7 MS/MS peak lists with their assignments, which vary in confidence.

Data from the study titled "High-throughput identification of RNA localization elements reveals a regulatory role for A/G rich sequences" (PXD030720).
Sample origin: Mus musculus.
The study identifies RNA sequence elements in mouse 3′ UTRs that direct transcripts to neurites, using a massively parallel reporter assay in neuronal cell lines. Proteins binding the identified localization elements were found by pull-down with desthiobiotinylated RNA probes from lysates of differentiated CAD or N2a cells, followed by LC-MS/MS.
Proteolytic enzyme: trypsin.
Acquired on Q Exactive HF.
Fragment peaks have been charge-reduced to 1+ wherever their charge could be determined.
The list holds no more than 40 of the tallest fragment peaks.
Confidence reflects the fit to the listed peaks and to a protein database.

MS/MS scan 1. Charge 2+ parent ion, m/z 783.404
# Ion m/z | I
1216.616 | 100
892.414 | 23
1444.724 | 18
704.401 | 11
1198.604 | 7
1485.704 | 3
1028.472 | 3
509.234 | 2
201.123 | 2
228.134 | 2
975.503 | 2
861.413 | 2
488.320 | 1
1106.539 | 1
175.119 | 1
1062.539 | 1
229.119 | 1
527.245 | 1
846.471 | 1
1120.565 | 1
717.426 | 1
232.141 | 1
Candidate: AFPTKAEM(ox)LESIGR 0.35; TVGGSGHFHAVRQGR 0.20
The fragments do not clearly separate these candidates.
Precursor neutral mass: 1564.793 Da
Peaks accounted for for the first candidate:
  175.119 y1
  232.141 y2
  892.414 b8

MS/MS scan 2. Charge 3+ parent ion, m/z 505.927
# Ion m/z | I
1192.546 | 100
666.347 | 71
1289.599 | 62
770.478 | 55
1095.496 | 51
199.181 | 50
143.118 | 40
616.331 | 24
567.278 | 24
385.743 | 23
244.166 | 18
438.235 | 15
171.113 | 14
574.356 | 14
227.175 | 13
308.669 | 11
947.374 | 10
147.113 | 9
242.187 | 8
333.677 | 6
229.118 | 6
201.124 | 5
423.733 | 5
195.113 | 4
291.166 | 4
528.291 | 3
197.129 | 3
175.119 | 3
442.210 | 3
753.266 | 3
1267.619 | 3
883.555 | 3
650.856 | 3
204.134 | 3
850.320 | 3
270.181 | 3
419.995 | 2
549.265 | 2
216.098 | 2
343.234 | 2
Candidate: no reliable match
Precursor neutral mass: 1514.759 Da

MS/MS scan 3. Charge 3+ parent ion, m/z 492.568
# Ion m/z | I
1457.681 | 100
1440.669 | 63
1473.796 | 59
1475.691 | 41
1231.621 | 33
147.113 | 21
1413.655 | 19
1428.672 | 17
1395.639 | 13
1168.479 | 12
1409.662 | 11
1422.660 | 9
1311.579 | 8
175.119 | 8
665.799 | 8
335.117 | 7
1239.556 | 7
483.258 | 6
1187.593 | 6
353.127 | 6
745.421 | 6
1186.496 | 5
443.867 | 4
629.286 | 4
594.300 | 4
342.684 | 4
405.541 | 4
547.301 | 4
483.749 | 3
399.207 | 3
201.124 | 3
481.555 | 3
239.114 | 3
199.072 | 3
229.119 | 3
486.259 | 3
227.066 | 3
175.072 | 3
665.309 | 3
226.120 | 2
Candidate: unknown
Precursor neutral mass: 1474.682 Da

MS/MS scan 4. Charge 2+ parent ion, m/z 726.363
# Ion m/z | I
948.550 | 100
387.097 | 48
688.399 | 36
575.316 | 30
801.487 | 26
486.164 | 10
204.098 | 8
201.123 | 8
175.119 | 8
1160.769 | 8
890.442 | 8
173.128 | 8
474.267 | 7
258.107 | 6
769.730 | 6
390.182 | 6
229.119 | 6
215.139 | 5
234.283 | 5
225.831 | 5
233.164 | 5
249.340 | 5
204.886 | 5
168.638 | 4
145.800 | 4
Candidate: unidentified
Precursor neutral mass: 1450.711 Da

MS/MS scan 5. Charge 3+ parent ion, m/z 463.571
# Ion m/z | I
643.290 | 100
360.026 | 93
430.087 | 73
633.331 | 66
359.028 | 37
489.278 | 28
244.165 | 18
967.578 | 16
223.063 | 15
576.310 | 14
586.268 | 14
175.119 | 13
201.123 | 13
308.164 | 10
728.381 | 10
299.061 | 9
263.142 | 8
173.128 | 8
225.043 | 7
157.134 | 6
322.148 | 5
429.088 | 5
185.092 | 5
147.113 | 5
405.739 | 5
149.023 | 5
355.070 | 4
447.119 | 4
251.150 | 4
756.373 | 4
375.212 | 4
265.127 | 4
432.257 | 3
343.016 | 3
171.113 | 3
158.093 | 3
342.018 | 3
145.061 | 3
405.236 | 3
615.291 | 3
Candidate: none found
Precursor neutral mass: 1387.691 Da

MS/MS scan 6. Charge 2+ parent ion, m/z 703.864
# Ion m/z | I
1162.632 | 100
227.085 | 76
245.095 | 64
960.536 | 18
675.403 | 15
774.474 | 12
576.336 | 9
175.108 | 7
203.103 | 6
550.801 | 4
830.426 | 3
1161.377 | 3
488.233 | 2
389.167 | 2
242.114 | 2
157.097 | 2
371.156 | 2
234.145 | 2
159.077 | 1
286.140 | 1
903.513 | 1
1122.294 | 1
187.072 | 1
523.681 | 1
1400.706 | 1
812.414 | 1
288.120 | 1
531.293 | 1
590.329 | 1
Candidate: no reliable match
Precursor neutral mass: 1405.713 Da

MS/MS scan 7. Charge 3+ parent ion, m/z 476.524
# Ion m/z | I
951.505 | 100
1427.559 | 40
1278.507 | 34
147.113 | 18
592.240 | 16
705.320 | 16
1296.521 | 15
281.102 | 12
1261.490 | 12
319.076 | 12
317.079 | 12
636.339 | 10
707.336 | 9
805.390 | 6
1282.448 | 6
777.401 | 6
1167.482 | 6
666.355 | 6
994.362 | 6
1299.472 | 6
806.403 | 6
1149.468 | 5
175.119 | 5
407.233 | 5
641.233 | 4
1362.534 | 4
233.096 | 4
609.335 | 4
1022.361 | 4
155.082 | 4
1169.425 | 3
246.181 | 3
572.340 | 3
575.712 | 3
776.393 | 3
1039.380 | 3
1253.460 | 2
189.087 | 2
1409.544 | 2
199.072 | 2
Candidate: no peptide assigned
Precursor neutral mass: 1426.550 Da